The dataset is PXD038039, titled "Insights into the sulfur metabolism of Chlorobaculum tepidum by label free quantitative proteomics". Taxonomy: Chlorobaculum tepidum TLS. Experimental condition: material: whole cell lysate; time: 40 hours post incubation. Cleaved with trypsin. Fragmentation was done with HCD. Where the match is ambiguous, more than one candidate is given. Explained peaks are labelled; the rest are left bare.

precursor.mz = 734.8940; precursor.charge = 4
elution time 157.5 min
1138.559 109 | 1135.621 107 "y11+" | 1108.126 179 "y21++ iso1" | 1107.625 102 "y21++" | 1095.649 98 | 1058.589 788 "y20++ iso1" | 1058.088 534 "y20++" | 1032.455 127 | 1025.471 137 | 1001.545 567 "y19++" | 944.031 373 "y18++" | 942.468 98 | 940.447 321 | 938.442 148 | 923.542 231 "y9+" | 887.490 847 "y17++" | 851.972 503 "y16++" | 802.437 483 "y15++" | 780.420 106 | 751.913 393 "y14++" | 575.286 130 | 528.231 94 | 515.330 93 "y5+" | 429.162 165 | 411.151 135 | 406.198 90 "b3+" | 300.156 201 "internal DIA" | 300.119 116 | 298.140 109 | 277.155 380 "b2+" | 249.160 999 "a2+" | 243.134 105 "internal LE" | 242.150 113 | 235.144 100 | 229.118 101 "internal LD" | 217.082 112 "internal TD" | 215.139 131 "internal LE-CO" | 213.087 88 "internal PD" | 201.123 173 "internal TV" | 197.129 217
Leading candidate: YLETDTVLDIAVTPNRPDALSHLGVAR
Conf.: high, 99%
PTMs: none
Theoretical neutral mass: 2935.5403 Da
Explained intensity: 77%
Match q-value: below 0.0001